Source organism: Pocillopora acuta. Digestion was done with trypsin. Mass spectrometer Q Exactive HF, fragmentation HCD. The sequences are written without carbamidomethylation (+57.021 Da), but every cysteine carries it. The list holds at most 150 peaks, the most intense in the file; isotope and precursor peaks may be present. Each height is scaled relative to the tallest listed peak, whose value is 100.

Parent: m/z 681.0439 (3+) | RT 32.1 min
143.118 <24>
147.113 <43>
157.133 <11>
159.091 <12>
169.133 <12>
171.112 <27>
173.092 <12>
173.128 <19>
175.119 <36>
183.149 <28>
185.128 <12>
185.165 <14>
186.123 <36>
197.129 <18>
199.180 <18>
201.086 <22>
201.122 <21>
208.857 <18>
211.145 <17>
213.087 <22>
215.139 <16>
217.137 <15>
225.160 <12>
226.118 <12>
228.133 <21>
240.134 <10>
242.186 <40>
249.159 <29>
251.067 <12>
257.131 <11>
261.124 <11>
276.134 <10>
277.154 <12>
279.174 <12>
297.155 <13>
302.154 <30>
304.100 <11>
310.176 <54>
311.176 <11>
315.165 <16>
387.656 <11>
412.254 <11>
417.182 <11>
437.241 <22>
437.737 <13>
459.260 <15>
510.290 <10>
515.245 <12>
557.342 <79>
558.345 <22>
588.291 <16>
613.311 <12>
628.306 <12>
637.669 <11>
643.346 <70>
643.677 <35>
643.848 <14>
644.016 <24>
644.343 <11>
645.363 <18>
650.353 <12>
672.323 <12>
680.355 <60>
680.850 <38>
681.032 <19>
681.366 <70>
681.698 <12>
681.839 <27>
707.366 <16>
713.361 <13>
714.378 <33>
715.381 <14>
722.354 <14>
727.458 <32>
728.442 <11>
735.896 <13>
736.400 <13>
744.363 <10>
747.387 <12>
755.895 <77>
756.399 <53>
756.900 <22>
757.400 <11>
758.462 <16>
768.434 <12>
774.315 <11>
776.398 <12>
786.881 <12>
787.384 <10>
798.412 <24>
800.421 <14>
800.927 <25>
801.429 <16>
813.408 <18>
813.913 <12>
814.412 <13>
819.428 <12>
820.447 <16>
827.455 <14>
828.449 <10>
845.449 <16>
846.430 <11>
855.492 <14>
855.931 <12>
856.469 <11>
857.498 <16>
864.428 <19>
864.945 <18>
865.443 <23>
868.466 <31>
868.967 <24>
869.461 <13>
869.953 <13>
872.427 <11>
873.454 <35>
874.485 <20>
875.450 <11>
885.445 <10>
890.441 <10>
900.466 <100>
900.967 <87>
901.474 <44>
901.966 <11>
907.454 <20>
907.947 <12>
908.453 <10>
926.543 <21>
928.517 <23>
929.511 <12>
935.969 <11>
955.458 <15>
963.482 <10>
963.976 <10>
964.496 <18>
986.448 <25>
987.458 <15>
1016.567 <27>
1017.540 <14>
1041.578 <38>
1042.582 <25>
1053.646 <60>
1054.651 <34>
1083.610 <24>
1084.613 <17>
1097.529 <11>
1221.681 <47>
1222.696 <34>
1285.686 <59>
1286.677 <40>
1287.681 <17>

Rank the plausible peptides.
1. LKAEEGKPM[Oxidation]LTIGFSIYK (high)

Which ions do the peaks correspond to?
147.113 y1
225.160 b2-NH3
242.186 b2
277.154 b5-H2O++
297.155 int. EGK-H2O
310.176 y2
311.176 y2 M+1
315.165 int. EGK
510.290 y4
643.346 y11++
643.848 y11++ M+1
714.378 y6
715.381 y6 M+1
735.896 y13++
736.400 y13++ M+1
800.421 y14++
800.927 b15-H2O++
801.429 b15-H2O++ M+1
827.455 y7
855.931 y15-H2O++
864.945 y15++
865.443 y15++ M+1
868.466 y16-CH4SO++
868.967 y16-CH4SO++ M+1
869.461 y16-CH4SO++ M+2
900.466 y16++
900.967 y16++ M+1
901.474 y16++ M+2
928.517 y8
964.496 y17++
1041.578 y9
1042.582 y9 M+1
1221.681 y11-CH4SO
1285.686 y11

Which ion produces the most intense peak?
Assignment for m/z 900.466: y16++, i.e. the last 16 residues (AEEGKPMLTIGFSIYK), charge 2+.

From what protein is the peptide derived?
Calpain catalytic domain-containing protein (pdam_00019720, A0A3M6TZA6, Pocillopora damicornis), residues 406 to 423; number of other genes with the same peptide: 1.

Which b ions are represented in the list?
b2.

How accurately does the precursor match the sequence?
Calculation gives m/z 681.0395, hence an error of +6.5 ppm.